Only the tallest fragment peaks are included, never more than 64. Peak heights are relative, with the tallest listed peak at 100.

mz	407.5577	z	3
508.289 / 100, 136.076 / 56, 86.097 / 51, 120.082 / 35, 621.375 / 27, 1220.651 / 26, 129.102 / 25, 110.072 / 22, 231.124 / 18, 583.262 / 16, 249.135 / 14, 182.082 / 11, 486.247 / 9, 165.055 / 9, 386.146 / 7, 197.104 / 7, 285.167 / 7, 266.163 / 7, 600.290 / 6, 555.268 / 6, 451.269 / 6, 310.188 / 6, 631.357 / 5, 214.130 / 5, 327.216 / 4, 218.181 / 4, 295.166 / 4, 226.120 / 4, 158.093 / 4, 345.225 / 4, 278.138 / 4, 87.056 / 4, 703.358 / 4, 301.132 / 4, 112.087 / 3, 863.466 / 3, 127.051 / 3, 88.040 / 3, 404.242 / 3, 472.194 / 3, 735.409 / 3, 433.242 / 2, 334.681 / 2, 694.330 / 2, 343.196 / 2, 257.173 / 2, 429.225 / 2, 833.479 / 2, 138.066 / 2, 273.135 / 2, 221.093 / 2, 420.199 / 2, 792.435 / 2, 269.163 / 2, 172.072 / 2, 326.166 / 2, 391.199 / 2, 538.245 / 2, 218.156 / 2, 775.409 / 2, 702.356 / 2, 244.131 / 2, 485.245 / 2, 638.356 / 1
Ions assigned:
* 182.082 = y(1)
* 295.166 = y(2)
* 451.269 = y(3)
* 508.289 = y(4)
* 621.375 = y(5)
* 735.409 = y(6)
* 792.435 = y(7)
* 266.163 = b(2)
* 429.225 = b(3)
* 486.247 = b(4)
* 600.290 = b(5)
* 775.409 = y(7)-NH3
* 249.135 = b(2)-NH3
* 583.262 = b(5)-NH3
* 1220.651 = precursor
* 172.072 = internal-GN
* 214.130 = internal-GR
* 221.093 = internal-YG
* 273.135 = internal-HY-CO
* 301.132 = internal-HY
* 327.216 = internal-LGR
* 472.194 = internal-HYGN
* 86.097 = imm(L/I)
* 87.056 = imm(N)
* 110.072 = imm(H)
* 112.087 = imm(R-NH3)
* 136.076 = imm(Y)
Candidate peptides:
* KHYGNLGRLY, probability 99%
Mass error: +4.2 ppm
Protein's organism: Homo sapiens
Neutral mass: 1219.651 Da
Residues the ladder does not order: K1-H2

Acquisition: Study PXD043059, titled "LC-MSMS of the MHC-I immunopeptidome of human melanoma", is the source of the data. Source species: Homo sapiens. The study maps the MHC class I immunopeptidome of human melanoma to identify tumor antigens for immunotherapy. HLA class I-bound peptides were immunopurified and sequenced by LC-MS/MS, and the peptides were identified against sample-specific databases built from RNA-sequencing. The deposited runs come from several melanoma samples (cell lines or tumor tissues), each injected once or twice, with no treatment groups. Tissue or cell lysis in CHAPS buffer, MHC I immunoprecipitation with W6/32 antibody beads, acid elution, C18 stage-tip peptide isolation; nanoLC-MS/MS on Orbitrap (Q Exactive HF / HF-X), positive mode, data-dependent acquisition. Sample details: extract: MHC class I immunoprecipitated peptides. No protease step here; the peptides were measured undigested.